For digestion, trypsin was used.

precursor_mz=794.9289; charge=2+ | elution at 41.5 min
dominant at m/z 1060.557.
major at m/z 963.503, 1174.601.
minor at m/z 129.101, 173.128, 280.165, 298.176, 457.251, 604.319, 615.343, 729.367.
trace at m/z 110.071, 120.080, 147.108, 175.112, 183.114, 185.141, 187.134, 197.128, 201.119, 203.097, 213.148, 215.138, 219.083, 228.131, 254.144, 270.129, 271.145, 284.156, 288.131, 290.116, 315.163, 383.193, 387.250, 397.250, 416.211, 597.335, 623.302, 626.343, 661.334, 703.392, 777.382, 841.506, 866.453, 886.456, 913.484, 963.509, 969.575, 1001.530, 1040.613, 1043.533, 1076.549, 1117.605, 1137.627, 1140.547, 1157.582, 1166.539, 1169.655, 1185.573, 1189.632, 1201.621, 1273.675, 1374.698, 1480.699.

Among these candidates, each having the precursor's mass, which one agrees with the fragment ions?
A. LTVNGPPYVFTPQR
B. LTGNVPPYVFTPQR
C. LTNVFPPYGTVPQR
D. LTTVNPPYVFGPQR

D. Matched b and y ions per candidate: 3 for A, 3 for B, 3 for C and 13 for D.

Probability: 99%
Fragment annotation: 120.080 imm. F, 197.128 b2-H2O, 215.138 b2, 298.176 b3-H2O, 315.163 int TVN, 397.250 b4-H2O, 416.211 int TTVN, 457.251 y4, 604.319 y5, 626.343 b6, 661.334 int PPYVFG, 703.392 y6, 729.367 y13-H2O++, 866.453 y7, 886.456 b8, 963.503 y8, 1043.533 y9-NH3, 1060.557 y9, 1157.582 y10-NH3, 1174.601 y10, 1189.632 b11, 1273.675 y11, 1374.698 y12